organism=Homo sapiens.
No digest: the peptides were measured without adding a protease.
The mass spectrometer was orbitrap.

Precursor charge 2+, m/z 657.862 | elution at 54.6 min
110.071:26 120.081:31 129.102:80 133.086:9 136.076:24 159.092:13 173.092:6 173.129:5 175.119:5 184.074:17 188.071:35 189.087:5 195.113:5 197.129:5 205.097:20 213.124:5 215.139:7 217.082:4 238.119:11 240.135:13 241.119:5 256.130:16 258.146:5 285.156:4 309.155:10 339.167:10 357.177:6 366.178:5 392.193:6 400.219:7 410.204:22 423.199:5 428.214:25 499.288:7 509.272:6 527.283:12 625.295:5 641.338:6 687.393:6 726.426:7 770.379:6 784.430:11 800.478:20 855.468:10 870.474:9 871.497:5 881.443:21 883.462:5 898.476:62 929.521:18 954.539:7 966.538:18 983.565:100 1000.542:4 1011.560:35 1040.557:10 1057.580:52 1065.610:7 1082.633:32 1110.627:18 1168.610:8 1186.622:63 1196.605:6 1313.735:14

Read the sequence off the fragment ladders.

For the precursor at m/z 657.862 in charge state 2+, the neutral mass is 1313.709 Da.

The y series goes from the C-terminus, and its starting value is water plus a proton (19.018):
y1 205.097: +186.079 = W
y ion 687.393: +482.296 = a gap of unknown composition
y ion 800.478: +113.085 = L/I
y ion 929.521: +129.043 = E
y ion 1057.580: +128.059 = Q
y ion 1186.622: +129.042 = E
Last y ion to whole peptide (MH+): 128.09 = K

The b ladder begins at 1.007 (a proton) and is read from the N-terminus:
b2 258.146: +257.139 = possibly E + K, or R + T
b ion 784.430: +526.284 = a gap of unknown composition
b ion 898.476: +114.046 = N
b ion 1011.560: +113.084 = L/I
b ion 1110.627: +99.067 = V
Last b -> MH+ - H2O (whole peptide): 186.08 = W

Across the two ladders, b 784.430 to the complement of y 687.393: 156.10 = R

Matched to KEQEIRNIVW, 1313.709 Da calc. The steps do not tell L from I, so the letters chosen there are not shown by the ladders.

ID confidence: 99%
Annotation: 205.097: y1; 687.393: y5; 800.478: y6; 929.521: y7; 1057.580: y8; 1186.622: y9; 258.146: b2; 784.430: b6; 898.476: b7; 1011.560: b8; 1110.627: b9; 1040.557: y8-NH3; 1168.610: y9-H2O; 240.135: b2-H2O; 241.119: b2-NH3; 881.443: b7-NH3; 870.474: a7; 983.565: a8; 1082.633: a9; 159.092: imm W